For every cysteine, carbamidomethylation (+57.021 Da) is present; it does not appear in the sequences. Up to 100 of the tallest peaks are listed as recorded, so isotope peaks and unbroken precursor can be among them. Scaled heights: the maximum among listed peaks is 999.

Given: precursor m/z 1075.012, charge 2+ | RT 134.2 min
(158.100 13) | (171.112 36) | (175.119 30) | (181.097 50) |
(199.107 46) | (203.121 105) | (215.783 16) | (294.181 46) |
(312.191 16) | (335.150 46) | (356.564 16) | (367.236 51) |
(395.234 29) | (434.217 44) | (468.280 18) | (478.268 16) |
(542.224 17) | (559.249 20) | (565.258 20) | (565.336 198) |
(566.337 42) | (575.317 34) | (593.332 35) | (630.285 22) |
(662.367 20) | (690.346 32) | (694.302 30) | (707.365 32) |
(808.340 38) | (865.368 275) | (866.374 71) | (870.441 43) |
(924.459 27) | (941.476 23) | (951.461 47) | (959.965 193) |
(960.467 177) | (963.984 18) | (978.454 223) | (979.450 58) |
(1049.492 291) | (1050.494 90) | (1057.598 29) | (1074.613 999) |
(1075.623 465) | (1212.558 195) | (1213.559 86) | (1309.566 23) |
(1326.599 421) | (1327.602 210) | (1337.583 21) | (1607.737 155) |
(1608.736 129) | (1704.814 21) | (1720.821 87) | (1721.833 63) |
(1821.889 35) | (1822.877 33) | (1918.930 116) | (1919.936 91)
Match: MVPTIN[Ammonia-loss]AINYALGNEMVCR, moderate, 70%
Precursor neutral mass: 2148.009 Da
Identified fragments: y1+ = 175.12, y2+ = 335.15, y3+ = 434.22, y4+ = 565.26, y5+ = 694.30, y6+ = 808.34, y7+ = 865.37, y8+ = 978.45, y9+ = 1049.49, y10+ = 1212.56, y11+ = 1326.60, y14+ = 1607.74, y15+ = 1720.82, y16+ = 1821.89, y17+ = 1918.93, y17++ = 959.97, y11-NH3+ = 1309.57, y17-NH3++ = 951.46, a2+ = 203.12, internal-LG = 171.11, internal-PT-H2O = 181.10, internal-PT = 199.11, internal-PTI-H2O = 294.18, internal-PTI = 312.19, internal-PTIN[Ammonia-loss]AI = 593.33, y7+ M+1 = 866.37, y17++ M+1 = 960.47, y8+ M+1 = 979.45, y9+ M+1 = 1050.49, y10+ M+1 = 1213.56, y11+ M+1 = 1327.60, y14+ M+1 = 1608.74, y15+ M+1 = 1721.83, y16+ M+1 = 1822.88, y17+ M+1 = 1919.94

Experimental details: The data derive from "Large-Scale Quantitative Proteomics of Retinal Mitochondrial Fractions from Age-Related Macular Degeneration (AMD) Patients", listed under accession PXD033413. Material from Homo sapiens was analysed. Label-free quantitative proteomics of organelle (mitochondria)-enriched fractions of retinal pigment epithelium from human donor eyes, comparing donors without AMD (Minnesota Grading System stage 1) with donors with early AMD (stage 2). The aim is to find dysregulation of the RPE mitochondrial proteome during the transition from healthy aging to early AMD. Protein digestion was performed with trypsin. The instrument was Orbitrap Fusion Lumos.